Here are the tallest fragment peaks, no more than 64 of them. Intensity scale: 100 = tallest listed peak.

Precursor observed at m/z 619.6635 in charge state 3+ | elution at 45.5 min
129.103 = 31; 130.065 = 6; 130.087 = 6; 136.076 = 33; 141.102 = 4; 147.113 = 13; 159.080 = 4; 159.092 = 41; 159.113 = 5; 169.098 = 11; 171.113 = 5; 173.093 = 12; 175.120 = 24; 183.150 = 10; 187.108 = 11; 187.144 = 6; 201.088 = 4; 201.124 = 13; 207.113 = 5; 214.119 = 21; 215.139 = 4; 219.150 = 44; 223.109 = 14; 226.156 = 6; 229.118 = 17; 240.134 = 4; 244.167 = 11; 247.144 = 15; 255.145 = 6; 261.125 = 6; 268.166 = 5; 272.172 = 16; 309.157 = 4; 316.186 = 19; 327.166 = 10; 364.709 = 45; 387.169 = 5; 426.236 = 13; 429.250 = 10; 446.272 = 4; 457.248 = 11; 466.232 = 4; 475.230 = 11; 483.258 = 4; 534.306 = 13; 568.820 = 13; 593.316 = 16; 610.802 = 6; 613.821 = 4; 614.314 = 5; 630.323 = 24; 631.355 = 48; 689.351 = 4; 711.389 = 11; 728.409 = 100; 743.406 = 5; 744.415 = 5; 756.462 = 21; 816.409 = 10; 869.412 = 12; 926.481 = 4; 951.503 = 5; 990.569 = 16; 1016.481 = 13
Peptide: AEWPKEQFIPPYVPR
How sure: 99%
Molecular formula: C90H129N21O22
Cleavages seen: 9 of 14
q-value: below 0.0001
From protein: Epidermal growth factor receptor kinase substrate 8 (Eps8, Q08509)
Position in protein: 418-432
Protein's organism: Mus musculus
Precursor neutral mass: 1855.969 Da
Labelled peaks: 728.409 = y6, 631.355 = y5, 364.709 = y6++, 159.092 = imm W, 136.076 = imm Y, 175.120 = y1, 630.323 = internal PKEQF, 316.186 = y5++, 272.172 = y2, 534.306 = y4, 1016.481 = b8, 173.093 = a2, 869.412 = b7, 457.248 = internal PPYV, 711.389 = y6-NH3, 226.156 = internal PK, 255.145 = y2-NH3, 261.125 = internal PY, 743.406 = internal PKEQFI, 387.169 = b3, 483.258 = internal PKEQ, 613.821 = b10++, 201.088 = b2

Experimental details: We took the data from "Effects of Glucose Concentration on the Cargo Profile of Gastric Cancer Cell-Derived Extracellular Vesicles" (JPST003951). Species: Mus musculus. Conditions of this sample: strain: GAN-KP gastric cancer cells; material: extracellular vesicles from conditioned medium. The protein sample was treated with trypsin for digestion. What were the spectra measured on? Q Exactive.